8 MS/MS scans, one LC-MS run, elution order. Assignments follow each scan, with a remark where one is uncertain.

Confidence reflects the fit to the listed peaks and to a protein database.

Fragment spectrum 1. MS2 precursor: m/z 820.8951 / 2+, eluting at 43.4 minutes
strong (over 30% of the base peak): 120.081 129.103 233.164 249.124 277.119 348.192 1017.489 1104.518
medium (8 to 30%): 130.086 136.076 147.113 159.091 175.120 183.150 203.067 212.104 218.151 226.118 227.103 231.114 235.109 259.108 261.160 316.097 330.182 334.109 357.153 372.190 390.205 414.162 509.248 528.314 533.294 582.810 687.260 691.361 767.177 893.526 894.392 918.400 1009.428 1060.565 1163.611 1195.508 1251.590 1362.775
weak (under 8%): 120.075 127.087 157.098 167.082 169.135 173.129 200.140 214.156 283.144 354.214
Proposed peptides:
* EFLFSPNDSASDIAK - very high, 99%
Mods: none | Theoretical neutral mass: 1639.7730 Da | Precursor error: +1.6 ppm | Cleavages seen: 8 of 14 | Source protein: Ubiquitin-like protein 3 (Ubl3, Q9Z2M6)
Matched peaks: 277.12 b2 | 249.12 a2 | 1017.49 y10 | 120.08 imm(F) | 233.16 int FL-CO | 1104.52 y11 | 129.10 y1-H2O | 348.19 int LFS | 1251.59 y12 | 259.11 b2-H2O | 509.25 y10++ | 390.21 b3 | 261.16 int FL | 147.11 y1 | 372.19 b3-H2O | 533.29 y5 | 691.36 y7 | 130.09 y1-NH3 | 414.16 int SPND | 235.11 int FS | 330.18 int LFS-H2O | 212.10 int PN | 218.15 y2 | 203.07 int DS | 200.14 y2-H2O

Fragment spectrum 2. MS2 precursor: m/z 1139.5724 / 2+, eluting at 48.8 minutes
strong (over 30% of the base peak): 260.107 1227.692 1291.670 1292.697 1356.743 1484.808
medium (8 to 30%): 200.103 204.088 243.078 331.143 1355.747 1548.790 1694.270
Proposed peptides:
* MQAQATVEGAPQLSM[Oxidation]VGLFQR - low, 60%
Matched peaks: 1291.67 y11 | 1227.69 y11-CH4SO | 260.11 b2 | 1356.74 y13-CH4SO isotope | 1355.75 y13-CH4SO | 1548.79 y14 | 331.14 b3 | 243.08 b2-NH3

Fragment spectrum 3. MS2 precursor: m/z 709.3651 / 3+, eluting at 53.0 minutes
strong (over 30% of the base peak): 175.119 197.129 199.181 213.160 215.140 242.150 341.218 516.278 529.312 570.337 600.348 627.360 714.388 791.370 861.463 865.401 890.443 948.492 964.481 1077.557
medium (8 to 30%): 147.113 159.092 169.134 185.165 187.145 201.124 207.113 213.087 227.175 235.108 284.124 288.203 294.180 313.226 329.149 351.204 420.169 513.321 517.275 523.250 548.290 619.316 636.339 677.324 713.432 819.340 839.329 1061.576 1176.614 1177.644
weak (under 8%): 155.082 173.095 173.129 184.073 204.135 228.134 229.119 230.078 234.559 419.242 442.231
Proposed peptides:
* LIFGGTM[Oxidation]GSNALSFSGGPGALR - high, 90%
Mods: oxidation on M7 | Theoretical neutral mass: 2125.0626 Da | Precursor error: +5.1 ppm | Cleavages seen: 10 of 21 | Source protein: Keratin, type II cytoskeletal 7 (Krt7, Q9DCV7)
Matched peaks: 242.15 int GAL | 714.39 y8 | 948.49 y10 | 627.36 y7 | 199.18 a2 | 175.12 y1 | 861.46 y9 | 570.34 y6 | 227.18 b2 | 1061.58 y11 | 513.32 y5 | 288.20 y2

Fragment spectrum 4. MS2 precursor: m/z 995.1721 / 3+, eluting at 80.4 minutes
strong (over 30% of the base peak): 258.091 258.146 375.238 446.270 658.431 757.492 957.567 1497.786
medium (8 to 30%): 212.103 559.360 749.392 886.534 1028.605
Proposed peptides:
* SVAFPC[Carbamidomethyl]ISTGVFGYPNEEAAEVVLASLR - high, 90%
Mods: carbamidomethylation on C6 | Theoretical neutral mass: 2982.4797 Da | Precursor error: +4.9 ppm | Cleavages seen: 10 of 27 | Source protein: ADP-ribose glycohydrolase MACROD1 (Macrod1, Q922B1)
Matched peaks: 1497.79 y14 | 658.43 y6 | 258.15 b3 | 446.27 y4 | 957.57 y9 | 258.09 int PC[Carbamidomethyl] | 757.49 y7 | 375.24 y3 | 886.53 y8 | 1028.61 y10 | 559.36 y5 | 749.39 y14++ | 212.10 int PN

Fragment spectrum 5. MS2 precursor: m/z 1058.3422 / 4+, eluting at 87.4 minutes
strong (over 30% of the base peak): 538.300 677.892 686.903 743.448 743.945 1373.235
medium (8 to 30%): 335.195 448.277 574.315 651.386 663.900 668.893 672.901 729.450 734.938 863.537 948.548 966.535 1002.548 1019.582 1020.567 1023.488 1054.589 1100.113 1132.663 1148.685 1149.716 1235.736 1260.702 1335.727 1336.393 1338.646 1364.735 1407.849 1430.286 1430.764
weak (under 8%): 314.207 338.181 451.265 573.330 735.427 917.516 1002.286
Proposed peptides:
* LLSHSLLVTLASHLPSDFTPAVHASLDKFLANVSTVLTSK - high, 90%
Mods: none | Theoretical neutral mass: 4229.3100 Da | Precursor error: +7.0 ppm | Cleavages seen: 15 of 39 | Source protein: Hemoglobin subunit alpha (HBA, P01966)
Matched peaks: 1373.24 y26++ | 686.90 b13++ | 677.89 b13-H2O++ | 743.95 b14++ isotope | 743.45 b14++ | 538.30 b5 | 448.28 y4 | 863.54 b8 | 335.20 y3 | 1235.74 b12 | 1260.70 y36+++ | 1019.58 y10 | 1364.74 y26-NH3++ | 1132.66 y11 | 651.39 b6 | 1002.55 y10-NH3 | 966.54 b18++ | 948.55 y9 | 451.27 b4 | 735.43 y7 | 338.18 int LSH | 314.21 b3

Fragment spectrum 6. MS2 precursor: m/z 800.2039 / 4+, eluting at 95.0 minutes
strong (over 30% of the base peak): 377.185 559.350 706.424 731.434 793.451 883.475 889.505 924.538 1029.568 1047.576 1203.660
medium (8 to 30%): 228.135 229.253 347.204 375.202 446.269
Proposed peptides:
* EPVSLTLALLLGGLTM[Oxidation]GGIAAGVGTGTTALVATR - low, 60%
Matched peaks: 1047.58 y11 | 1029.57 y11-H2O | 889.51 y9 | 559.35 y5 | 793.45 b8-H2O | 731.43 y7 | 1203.66 y13 | 924.54 b9 | 446.27 y4 | 347.20 y3 | 228.14 int LGG

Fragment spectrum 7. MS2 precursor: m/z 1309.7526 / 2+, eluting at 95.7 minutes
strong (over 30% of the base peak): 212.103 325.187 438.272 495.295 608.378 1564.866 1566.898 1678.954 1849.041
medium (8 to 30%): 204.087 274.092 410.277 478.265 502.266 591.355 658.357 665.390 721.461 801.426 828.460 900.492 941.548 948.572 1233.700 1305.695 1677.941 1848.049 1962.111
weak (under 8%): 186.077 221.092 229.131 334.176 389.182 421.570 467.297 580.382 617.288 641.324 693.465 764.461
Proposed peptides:
* GYIPNLLGIIPYAGIDLAVYELLK - high, 90%
Mods: none | Theoretical neutral mass: 2617.4771 Da | Precursor error: +5.2 ppm | Cleavages seen: 11 of 23 | Source protein: Mitochondrial adenyl nucleotide antiporter SLC25A24 (Slc25a24, Q8BMD8)
Matched peaks: 1564.87 y14 | 325.19 int IPN | 608.38 int PNLLGI | 1678.95 y15 isotope | 495.30 int PNLLG | 1849.04 y17 isotope | 438.27 int IPNL | 1677.94 y15 | 658.36 b6 | 1848.05 y17 | 948.57 y8 | 828.46 b8 | 941.55 b9 | 665.39 y5 | 502.27 int PYAGI | 1233.70 y11 | 764.46 y6 | 641.32 b6-NH3 | 221.09 b2 | 389.18 int PYAG | 334.18 b3

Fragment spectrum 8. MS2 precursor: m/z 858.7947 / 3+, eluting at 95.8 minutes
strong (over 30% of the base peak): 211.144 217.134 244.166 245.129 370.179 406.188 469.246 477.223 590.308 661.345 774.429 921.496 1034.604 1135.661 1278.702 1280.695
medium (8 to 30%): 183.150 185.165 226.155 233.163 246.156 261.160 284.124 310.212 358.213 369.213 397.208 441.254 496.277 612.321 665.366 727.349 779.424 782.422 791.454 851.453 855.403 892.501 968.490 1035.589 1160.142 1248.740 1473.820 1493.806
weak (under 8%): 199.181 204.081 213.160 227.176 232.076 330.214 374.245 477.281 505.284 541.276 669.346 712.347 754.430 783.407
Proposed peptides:
* ADPLVC[Carbamidomethyl]AAGLLGSAPFLFLALAC[Carbamidomethyl]AR - very high, 99%
Mods: carbamidomethylation on C6 and carbamidomethylation on C23 | Theoretical neutral mass: 2573.3498 Da | Precursor error: +4.8 ppm | Cleavages seen: 15 of 24 | Source protein: Protein spinster homolog 1 (Spns1, Q8R0G7)
Matched peaks: 1278.70 y11 | 661.35 y6 | 590.31 y5 | 921.50 y8 | 477.22 y4 | 774.43 y7 | 245.13 int PF | 406.19 y3 | 217.13 int PF-CO | 211.14 int PL | 358.21 int PFL | 496.28 b5 | 968.49 b10 | 284.12 b3 | 310.21 int PLV | 855.40 b9 | 397.21 b4 | 183.15 int PL-CO | 185.17 int LV-CO | 727.35 b7 | 246.16 y2 | 261.16 int FL | 1493.81 y14 | 233.16 int FL-CO | 612.32 int PLVC[Carbamidomethyl]AA | 369.21 a4 | 213.16 int LV | 505.28 int PFLF | 374.25 int LFL | 232.08 int C[Carbamidomethyl]A | 227.18 int LL | 204.08 int C[Carbamidomethyl]A-CO | 199.18 int LL-CO

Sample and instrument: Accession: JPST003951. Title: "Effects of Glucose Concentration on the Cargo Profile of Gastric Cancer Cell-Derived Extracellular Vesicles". Organism of origin: Mus musculus. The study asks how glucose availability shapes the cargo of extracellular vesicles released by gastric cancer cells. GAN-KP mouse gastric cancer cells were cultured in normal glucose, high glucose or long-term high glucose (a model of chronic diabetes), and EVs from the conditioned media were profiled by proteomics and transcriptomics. Conditions of this sample: strain: GAN-KP gastric cancer cells; material: extracellular vesicles from conditioned medium. For digestion, trypsin was used. Recorded on Q Exactive.